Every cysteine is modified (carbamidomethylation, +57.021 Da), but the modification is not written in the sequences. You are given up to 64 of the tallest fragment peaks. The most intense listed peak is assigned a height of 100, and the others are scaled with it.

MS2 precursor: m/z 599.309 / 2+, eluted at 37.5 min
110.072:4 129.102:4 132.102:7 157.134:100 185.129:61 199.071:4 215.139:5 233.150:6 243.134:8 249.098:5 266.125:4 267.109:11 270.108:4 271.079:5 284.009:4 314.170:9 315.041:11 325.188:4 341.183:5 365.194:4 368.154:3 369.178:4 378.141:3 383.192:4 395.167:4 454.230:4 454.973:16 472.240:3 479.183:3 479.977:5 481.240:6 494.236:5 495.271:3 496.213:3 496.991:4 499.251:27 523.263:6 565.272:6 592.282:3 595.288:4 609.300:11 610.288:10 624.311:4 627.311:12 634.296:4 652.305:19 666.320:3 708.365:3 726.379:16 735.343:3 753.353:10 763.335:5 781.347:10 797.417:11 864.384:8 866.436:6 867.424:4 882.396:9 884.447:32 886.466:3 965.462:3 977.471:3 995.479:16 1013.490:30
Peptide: ALESAVQHETL (very high, 99%)
Elemental formula: C51H84N14O19
Calculated mass: 1196.6037 Da
Bond coverage: 8 of 10
Protein: Mitochondrial genome maintenance exonuclease 1 (MGME1, Q9BQP7)
Residues: 221-231
Organism: Homo sapiens
Fragment assignments:
110.072 4 Imm-H
129.102 4 unknown
132.102 7 y1
157.134 100 a2
185.129 61 b2
199.071 4 unknown
215.139 5 y2-18
233.150 6 y2
243.134 8 int LE
249.098 5 int HE-18
266.125 4 int QH
267.109 11 int HE
270.108 4 unknown
271.079 5 unknown
284.009 4 unknown
314.170 9 b3
315.041 11 unknown
325.188 4 unknown
341.183 5 unknown
365.194 4 int VQH
368.154 3 int HET
369.178 4 unknown
378.141 3 unknown
383.192 4 b4-18
395.167 4 int QHE
454.230 4 b5-18
454.973 16 unknown
472.240 3 b5
479.183 3 unknown
479.977 5 unknown
481.240 6 y4-18
494.236 5 int VQHE
495.271 3 unknown
496.213 3 int QHET
496.991 4 unknown
499.251 27 y4
523.263 6 unknown
565.272 6 unknown
592.282 3 unknown
595.288 4 unknown
609.300 11 y5-18
610.288 10 y5-17
624.311 4 unknown
627.311 12 y5
634.296 4 unknown
652.305 19 unknown
666.320 3 unknown
708.365 3 y6-18
726.379 16 y6
735.343 3 unknown
753.353 10 unknown
763.335 5 unknown
781.347 10 unknown
797.417 11 y7
864.384 8 unknown
866.436 6 y8-18
867.424 4 y8-17
882.396 9 unknown
884.447 32 y8
886.466 3 unknown
965.462 3 b9
977.471 3 unknown
995.479 16 y9-18
1013.490 30 y9

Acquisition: Sample: Homo sapiens. Fragmentation: HCD.